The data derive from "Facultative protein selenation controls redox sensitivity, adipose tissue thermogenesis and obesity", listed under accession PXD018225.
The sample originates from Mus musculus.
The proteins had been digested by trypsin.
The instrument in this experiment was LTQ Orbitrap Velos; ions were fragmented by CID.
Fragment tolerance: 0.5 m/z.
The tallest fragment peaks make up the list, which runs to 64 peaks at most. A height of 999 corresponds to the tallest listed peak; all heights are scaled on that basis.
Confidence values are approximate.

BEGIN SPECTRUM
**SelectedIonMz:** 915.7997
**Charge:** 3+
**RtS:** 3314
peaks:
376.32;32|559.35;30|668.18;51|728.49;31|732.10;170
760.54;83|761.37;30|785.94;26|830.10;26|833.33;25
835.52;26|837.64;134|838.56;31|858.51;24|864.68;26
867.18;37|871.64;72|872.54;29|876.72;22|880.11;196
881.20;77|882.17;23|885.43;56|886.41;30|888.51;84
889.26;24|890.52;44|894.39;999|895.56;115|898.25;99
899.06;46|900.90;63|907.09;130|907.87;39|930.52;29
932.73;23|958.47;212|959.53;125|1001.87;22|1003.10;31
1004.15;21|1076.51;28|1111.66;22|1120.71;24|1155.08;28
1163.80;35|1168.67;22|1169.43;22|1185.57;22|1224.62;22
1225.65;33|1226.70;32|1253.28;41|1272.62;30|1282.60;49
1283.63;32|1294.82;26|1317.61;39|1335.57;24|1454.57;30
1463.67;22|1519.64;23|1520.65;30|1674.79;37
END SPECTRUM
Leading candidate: unknown
Observed mass: 2744.377 Da